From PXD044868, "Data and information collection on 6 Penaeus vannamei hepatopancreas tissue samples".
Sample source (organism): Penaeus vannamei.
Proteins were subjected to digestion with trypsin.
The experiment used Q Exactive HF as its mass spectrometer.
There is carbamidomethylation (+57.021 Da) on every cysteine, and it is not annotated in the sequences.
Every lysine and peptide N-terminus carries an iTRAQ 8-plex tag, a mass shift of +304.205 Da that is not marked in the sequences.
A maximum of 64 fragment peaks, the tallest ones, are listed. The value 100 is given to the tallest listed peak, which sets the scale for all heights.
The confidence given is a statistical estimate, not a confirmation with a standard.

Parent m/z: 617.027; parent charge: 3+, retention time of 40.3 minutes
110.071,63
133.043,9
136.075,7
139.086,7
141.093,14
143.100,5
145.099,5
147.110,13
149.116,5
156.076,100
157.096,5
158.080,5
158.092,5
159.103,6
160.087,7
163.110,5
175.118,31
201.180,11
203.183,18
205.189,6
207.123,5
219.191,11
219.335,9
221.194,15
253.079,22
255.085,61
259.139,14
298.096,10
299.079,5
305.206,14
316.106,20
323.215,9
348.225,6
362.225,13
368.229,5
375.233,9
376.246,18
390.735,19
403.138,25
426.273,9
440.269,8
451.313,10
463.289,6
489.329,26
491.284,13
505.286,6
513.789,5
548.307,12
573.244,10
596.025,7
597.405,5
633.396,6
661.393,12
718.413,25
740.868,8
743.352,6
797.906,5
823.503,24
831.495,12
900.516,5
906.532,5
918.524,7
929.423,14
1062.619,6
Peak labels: 110.071: imm. H; 158.092: y_1-NH3; 175.118: y_1; 362.225: b_4++; 368.229: y_3-NH3; 376.246: b_1; 390.735: b_5++; 440.269: b_6++; 489.329: b_2; 513.789: b_7++; 597.405: y_5; 823.503: y_7; 906.532: y_8-CH4SO; 1062.619: y_10-CH4SO
Rank 1: ALPHGVM[Oxidation]PEVLPIR
Confidence: almost certain
Elemental formula: C77[13C]7H141N22[15N]O21S
Theoretical neutral mass: 1848.0598 Da
Share of listed intensity explained: 27%
Backbone bonds with an ion: 8 of 13
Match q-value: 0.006
From protein: Putative Integrin alpha-PS2 (C7M84_023870, A0A3R7MQ57)
Protein's organism: Penaeus vannamei